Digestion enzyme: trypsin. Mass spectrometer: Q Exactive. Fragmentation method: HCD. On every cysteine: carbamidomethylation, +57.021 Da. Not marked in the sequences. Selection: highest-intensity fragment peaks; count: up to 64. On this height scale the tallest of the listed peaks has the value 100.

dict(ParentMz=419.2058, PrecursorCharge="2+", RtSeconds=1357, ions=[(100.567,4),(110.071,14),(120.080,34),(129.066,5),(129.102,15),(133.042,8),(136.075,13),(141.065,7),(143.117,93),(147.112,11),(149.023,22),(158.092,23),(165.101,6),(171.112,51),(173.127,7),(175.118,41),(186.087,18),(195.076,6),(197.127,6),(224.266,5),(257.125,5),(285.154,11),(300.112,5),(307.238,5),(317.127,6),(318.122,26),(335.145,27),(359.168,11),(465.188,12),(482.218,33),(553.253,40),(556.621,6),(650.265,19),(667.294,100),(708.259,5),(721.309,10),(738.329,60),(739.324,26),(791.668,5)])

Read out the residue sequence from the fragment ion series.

The precursor at m/z 419.2058 with charge 2+ has a neutral mass of 836.397 Da.

Start at 19.018 (water plus a proton) and follow the y series from the C-terminus:
y1 175.118: +156.100 = R
y2 335.145: +160.027 = C(+57.02)
y3 482.218: +147.073 = F
y4 553.253: +71.035 = A
y5 667.294: +114.041 = N
y6 738.329: +71.035 = A
Interval from the last y ion to the full peptide (MH+): 99.08 = V

Stepping through the b ions from the N-terminus, beginning from a proton (1.007):
b2 171.112: +170.105 = a gap consistent with A + V, or G + L/I
b3 285.154: +114.042 = N

We match the spectrum to VANAFCR, calculated mass 836.396 Da.

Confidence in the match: 99%
Annotation: {"120.080": "imm. F", "133.042": "imm. C(cam)", "143.117": "a2", "158.092": "y1-NH3", "171.112": "b2", "175.118": "y1", "186.087": "internal AN", "257.125": "internal ANA", "285.154": "b3", "318.122": "y2-NH3", "335.145": "y2", "465.188": "y3-NH3", "482.218": "y3", "553.253": "y4", "650.265": "y5-NH3", "667.294": "y5", "721.309": "y6-NH3", "738.329": "y6"}